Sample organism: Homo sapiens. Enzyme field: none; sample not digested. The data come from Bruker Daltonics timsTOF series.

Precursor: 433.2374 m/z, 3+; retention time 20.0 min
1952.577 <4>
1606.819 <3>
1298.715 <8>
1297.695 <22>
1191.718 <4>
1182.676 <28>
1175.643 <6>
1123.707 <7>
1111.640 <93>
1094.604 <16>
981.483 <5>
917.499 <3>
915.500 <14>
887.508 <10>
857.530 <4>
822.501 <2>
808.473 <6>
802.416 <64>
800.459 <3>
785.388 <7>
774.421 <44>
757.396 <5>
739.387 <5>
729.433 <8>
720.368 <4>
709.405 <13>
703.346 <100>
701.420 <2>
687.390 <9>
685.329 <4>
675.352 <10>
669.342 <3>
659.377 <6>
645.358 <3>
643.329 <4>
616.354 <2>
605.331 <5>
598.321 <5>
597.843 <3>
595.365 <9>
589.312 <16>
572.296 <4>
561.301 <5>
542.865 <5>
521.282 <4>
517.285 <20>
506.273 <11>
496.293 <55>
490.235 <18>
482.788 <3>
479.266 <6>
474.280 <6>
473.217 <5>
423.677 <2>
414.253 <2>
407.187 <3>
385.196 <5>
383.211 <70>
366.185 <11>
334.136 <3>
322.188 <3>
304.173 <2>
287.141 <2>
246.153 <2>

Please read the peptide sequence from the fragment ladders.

The precursor ion at m/z 433.2374 carries charge 3+, so its neutral mass is 1296.690 Da.

The y ions, taken from the C-terminus, build up from water plus a proton (19.018):
y2 246.153: +227.135 = tentatively A + R, or L/I + N, or Q + V, order unknown
y3 383.211: +137.058 = H
y4 496.293: +113.082 = L/I
y5 595.365: +99.072 = V
y6 709.405: +114.040 = N
y7 808.473: +99.068 = V
y9 1111.640: +303.167 = tentatively F + R, order unknown
y10 1182.676: +71.036 = A
MH+ minus the last y ion: 115.02 = D

b ladder, starting at 1.007 for a proton, read from the N-terminus:
b ion 334.136: +333.129 = tentatively F + W, or M(+15.99) + W, order unknown
b ion 490.235: +156.099 = R
b ion 589.312: +99.077 = V
b ion 703.346: +114.034 = N
b ion 802.416: +99.070 = V
b ion 915.500: +113.084 = L/I
Spacing between the final b ion and MH+ minus water: 364.19 = a gap, not read here

Joining the ladders at b 334.136 and y 1111.640: 147.07 = F

Sequence with mass gaps: DAFRVNVLH[227.135 Da]. Each L may be isoleucine.

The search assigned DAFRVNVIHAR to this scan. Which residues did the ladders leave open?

227.135: AR, 227.138 by calculation
The whole peptide comes to 1296.705 Da, against 1296.690 measured.

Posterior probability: 99%
Peak identities: 246.153 y2, 383.211 y3, 496.293 y4, 595.365 y5, 709.405 y6, 808.473 y7, 482.788 y8²⁺, 1111.640 y9, 1182.676 y10, 334.136 b3, 490.235 b4, 589.312 b5, 703.346 b6, 802.416 b7, 915.500 b8, 366.185 y3-NH3, 479.266 y4-NH3, 474.280 y8-NH3²⁺, 1094.604 y9-NH3, 473.217 b4-NH3, 685.329 b6-H2O, 785.388 b7-NH3, 675.352 a6, 774.421 a7, 887.508 a8, 1297.695 parent, 304.173 internal-FR, 322.188 internal-IHA, 517.285 internal-FRVN, 1298.715 parent isotope